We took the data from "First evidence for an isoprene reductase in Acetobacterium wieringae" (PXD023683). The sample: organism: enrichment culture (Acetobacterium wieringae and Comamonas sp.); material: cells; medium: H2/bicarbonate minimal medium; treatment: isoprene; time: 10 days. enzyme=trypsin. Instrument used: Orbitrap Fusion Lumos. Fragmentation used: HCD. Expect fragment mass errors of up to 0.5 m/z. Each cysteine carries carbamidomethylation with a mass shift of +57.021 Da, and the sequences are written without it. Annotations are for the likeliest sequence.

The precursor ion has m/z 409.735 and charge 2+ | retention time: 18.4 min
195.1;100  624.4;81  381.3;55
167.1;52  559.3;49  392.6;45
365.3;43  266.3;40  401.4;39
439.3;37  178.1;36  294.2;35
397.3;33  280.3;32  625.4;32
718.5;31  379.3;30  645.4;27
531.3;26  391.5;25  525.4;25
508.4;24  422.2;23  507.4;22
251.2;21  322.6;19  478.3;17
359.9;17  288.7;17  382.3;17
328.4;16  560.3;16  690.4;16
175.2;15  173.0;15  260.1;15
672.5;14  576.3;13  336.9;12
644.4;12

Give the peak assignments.
- 260.1: y2+ +LK
- 397.3: y3+ +H
- 525.4: y4+ +Q
- 624.4: y5+ +V
- 381.3: y6++ +H
- 195.1: b2+ +GH
- 294.2: b3+ +V
- 422.2: b4+ +Q
- 559.3: b5+ +H
- 280.3: b5++
- 672.5: b6+ +L
- 336.9: b6++
- 379.3: y3-H2O+
- 508.4: y4-NH3+
- 167.1: a2+
- 266.3: a3+
- 531.3: a5+
- 644.4: a6+
- 560.3: b5+ 13C
- 625.4: y5+ 13C

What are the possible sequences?
GHVQHLK - secure

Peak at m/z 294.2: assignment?
The peak at m/z 294.2 is the ion b3+, which here means the first 3 residues (GHV), charge 1+.